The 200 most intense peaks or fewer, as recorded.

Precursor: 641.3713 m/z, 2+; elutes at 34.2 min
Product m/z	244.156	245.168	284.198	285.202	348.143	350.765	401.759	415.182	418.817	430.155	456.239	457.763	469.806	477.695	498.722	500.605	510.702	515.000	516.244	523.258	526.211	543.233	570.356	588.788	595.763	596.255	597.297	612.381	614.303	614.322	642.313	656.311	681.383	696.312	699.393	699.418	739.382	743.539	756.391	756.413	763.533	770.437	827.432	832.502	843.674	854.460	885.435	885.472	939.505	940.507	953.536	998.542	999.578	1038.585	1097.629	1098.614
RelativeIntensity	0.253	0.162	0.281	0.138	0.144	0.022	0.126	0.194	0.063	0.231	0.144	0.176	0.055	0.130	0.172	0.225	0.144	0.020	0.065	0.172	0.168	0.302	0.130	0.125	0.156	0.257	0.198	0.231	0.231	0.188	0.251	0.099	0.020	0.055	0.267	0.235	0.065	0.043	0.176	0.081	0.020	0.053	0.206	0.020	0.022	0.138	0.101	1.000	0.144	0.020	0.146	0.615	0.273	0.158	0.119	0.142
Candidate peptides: {"ALVLDAENIVPK": "65%", "ALVLDADNLIPK": "30%"}
Precursor neutral mass: 1280.728 Da
Peak annotations under the best match:
- 284.198: b3
- 430.155: int(DAEN)
- 570.356: y5
- 681.383: y6-H2O
- 699.393: y6
- 770.437: y7
- 885.472: y8
- 939.505: b9
- 940.507: b9 M+1
- 998.542: y9
- 1038.585: b10
- 1097.629: y10

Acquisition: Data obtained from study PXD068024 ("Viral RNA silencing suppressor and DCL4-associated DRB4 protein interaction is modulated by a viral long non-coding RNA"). The origin of the sample is Nicotiana benthamiana. Recorded for this sample: material: leaf; treatment: TurboID-EYFP-p14 (bait); extract: streptavidin enrichment of biotinylated proteins; dose: 200 µM biotin; time: 40 h post-infiltration plus 6 h biotin; method: timsTOF Pro 2, DDA. Peptides were produced with trypsin as the protease.